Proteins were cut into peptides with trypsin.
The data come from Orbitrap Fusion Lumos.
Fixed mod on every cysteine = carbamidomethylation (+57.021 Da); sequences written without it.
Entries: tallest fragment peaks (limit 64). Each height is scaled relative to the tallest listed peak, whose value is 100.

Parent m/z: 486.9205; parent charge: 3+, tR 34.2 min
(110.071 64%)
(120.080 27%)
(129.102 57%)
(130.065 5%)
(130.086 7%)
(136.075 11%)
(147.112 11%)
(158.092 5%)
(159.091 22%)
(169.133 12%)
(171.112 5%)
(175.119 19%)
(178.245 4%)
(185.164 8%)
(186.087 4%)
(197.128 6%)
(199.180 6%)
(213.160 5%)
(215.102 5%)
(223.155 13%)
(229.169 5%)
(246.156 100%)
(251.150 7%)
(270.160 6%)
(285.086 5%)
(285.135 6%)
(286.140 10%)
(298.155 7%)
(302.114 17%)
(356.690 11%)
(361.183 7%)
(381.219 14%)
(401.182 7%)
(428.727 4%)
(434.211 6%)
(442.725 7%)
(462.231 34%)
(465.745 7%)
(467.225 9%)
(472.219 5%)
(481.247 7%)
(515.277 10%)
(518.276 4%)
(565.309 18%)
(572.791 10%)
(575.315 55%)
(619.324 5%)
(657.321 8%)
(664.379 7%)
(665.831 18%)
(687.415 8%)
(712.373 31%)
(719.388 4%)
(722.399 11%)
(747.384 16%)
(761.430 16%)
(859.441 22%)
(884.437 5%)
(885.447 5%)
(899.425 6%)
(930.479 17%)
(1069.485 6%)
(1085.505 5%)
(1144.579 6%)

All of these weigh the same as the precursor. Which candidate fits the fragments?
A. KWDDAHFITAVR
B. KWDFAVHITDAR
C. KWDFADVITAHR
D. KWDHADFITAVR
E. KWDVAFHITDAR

It's E: KWDVAFHITDAR.

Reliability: 0.99
Annotated peaks:
m/z 175.119: y1
m/z 246.156: y2
m/z 361.183: y3
m/z 462.231: y4
m/z 575.315: y5
m/z 712.373: y6
m/z 356.690: y6^2
m/z 859.441: y7
m/z 930.479: y8
m/z 465.745: y8^2
m/z 515.277: y9^2
m/z 1144.579: y10
m/z 572.791: y10^2
m/z 665.831: y11^2
m/z 158.092: b2^2
m/z 747.384: b6
m/z 884.437: b7
m/z 442.725: b7^2
m/z 657.321: y11-NH3^2
m/z 298.155: b2-NH3
m/z 434.211: b7-NH3^2
m/z 719.388: a6
m/z 481.247: precursor-NH3^3
m/z 171.112: int(VA)
m/z 215.102: int(DV)
m/z 223.155: int(HI-CO)
m/z 251.150: int(HI)
m/z 285.135: int(FH)
m/z 286.140: int(DVA)
m/z 302.114: int(WD)
m/z 401.182: int(WDV)
m/z 467.225: int(HITD)
m/z 472.219: int(WDVA)
m/z 110.071: Imm-H
m/z 120.080: Imm-F
m/z 159.091: Imm-W
m/z 885.447: b7 iso1